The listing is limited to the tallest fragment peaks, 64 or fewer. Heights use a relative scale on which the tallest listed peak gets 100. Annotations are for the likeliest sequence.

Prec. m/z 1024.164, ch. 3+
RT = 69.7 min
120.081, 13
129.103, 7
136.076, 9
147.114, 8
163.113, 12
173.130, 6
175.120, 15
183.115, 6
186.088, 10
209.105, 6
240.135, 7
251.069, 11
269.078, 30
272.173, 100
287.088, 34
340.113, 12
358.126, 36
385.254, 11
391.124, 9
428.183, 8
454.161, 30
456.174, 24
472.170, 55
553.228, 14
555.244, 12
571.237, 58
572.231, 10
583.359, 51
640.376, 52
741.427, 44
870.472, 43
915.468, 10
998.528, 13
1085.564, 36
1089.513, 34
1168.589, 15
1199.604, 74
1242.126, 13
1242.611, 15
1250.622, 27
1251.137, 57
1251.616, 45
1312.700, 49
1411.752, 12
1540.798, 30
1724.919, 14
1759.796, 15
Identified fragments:
175.120  y1 +R
272.173  y2 +P
385.254  y3 +L
583.359  y5 +PT
640.376  y6 +G
741.427  y7 +T
870.472  y8 +E
998.528  y9 +Q
1085.564  y10 +S
1199.604  y11 +N
1312.700  y12 +L
1411.752  y13 +V
1540.798  y14 +E
1724.919  y16 +AL
1250.622  y23 2+
287.088  b2 +(ac)-ED
358.126  b3 +A
472.170  b4 +N
571.237  b5 +V
1168.589  y22-NH3 2+
1242.126  y23-NH3 2+
269.078  b2-H2O
340.113  b3-H2O
454.161  b4-H2O
553.228  b5-H2O
186.088  int. AN
209.105  int. HA
120.081  F immonium
Proposed peptides:
1. (ac)-EDANVFASAMMHALEVLNSQETGPTLPR (confidence 85%)
2. something unlisted (confidence 15%)
Modified residues: acetylation on the N-terminus
Theoretical neutral mass: 3069.4536 Da
Explained intensity: 75%
Bond coverage: 18 of 27
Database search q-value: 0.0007
From protein: Protein enabled homolog (ENAH, Q8N8S7)
Position in protein: 95-122
Measured neutral mass: 3069.470 Da

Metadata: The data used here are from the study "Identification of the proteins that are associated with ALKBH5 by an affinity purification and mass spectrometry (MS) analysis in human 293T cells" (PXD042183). The sample was sourced from Homo sapiens. Sample conditions: strain: HEK293T; material: nuclear extract; genotype: overexpression of HA-tagged ALKBH5; treatment: anti-HA affinity purification (bait HA-ALKBH5); medium: DMEM with 10% fetal bovine serum; extract: anti-HA immunoprecipitate, in-gel. Cleavage enzyme: trypsin. Spectra were recorded on Q Exactive using HCD fragmentation.